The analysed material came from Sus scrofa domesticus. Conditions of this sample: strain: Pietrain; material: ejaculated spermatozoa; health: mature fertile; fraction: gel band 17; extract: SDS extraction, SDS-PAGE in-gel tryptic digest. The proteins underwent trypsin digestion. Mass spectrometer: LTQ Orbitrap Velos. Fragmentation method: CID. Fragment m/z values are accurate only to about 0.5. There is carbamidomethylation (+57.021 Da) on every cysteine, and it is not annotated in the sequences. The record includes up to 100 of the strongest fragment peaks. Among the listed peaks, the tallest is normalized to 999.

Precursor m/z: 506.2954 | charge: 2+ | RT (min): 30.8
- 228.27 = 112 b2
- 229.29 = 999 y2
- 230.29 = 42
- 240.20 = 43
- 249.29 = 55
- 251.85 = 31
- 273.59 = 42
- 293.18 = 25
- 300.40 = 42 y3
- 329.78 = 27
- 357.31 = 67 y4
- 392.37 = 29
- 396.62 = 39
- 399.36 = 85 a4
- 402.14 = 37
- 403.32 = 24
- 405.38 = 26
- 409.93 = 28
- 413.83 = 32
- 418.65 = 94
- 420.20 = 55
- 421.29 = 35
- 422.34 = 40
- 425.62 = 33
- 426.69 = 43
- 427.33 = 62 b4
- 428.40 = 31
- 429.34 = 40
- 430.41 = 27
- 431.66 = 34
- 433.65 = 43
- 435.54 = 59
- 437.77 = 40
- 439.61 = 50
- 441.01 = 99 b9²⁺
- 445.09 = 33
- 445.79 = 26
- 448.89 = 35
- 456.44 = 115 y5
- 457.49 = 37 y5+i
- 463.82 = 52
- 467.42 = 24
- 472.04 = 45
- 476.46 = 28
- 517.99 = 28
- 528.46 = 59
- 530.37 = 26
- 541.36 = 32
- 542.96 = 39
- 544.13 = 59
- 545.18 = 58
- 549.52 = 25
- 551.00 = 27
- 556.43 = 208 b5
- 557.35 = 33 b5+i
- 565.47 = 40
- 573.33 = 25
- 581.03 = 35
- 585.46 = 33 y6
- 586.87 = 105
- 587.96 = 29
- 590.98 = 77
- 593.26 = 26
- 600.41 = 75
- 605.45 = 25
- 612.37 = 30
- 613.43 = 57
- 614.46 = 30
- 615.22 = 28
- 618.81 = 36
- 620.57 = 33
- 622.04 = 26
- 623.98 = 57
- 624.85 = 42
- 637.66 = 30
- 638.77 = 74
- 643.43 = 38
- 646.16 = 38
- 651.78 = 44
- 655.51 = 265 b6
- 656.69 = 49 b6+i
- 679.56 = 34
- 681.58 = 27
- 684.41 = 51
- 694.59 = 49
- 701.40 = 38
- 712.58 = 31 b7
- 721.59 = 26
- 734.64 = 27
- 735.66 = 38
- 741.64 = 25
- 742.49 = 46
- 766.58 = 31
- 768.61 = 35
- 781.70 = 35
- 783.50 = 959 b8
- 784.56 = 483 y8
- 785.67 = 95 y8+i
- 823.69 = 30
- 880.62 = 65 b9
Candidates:
1. VQKAEVGAPL - 99%
Error: +0.2 ppm; Share of listed intensity explained: 55%; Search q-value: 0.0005; Residues the ladder does not order: V1-Q2, K3-A4